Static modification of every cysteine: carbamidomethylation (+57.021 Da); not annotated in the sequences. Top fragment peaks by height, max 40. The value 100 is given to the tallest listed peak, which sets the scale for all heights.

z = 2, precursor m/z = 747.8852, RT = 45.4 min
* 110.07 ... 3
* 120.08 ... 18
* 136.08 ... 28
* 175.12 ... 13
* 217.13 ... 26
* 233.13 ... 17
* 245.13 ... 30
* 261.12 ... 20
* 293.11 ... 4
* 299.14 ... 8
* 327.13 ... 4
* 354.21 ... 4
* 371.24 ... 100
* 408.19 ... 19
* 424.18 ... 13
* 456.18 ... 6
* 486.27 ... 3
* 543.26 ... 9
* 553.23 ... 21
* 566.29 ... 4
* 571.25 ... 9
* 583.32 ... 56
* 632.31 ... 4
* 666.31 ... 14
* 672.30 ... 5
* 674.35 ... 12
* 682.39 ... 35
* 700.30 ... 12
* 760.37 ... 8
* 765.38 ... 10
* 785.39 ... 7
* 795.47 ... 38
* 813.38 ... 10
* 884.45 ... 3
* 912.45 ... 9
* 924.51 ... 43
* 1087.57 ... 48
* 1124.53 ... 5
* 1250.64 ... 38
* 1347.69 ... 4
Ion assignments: 175.12: y1+ +R; 371.24: y3+ +PV; 486.27: y4+ +D; 583.32: y5+ +P; 924.51: y8+ +DII; 1087.57: y9+ +Y; 1250.64: y10+ +Y; 1347.69: y11+ +P; 674.35: y11++; 245.13: b2+ +FP; 408.19: b3+ +Y; 571.25: b4+ +Y; 912.45: b7+ +DII; 1124.53: b9+ +PD; 354.21: y3-NH3+; 566.29: y5-NH3+; 217.13: a2+; 543.26: a4+; 884.45: a7+; 233.13: int(PY-CO); 261.12: int(PY); 299.14: int(YY-CO); 327.13: int(YY); 424.18: int(PYY); 765.38: int(PYYDII); 120.08: imm F; 136.08: imm Y
Peptide candidates:
1. FPYYDIIPDPVR | 0.99
Modifications: none | Molecular formula: C73H103N15O19 | Calculated monoisotopic mass: 1493.7555 Da | Mass error: +0.3 ppm | Intensity explained: 77% | Bond coverage: 8 of 11 | Measured neutral mass: 1493.756 Da

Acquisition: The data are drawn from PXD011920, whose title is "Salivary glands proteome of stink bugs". Sample details: material: salivary glands (mature females); extract: soluble protein, trypsin digest. Cleaved with trypsin. For these measurements the instrument was Q Exactive Plus.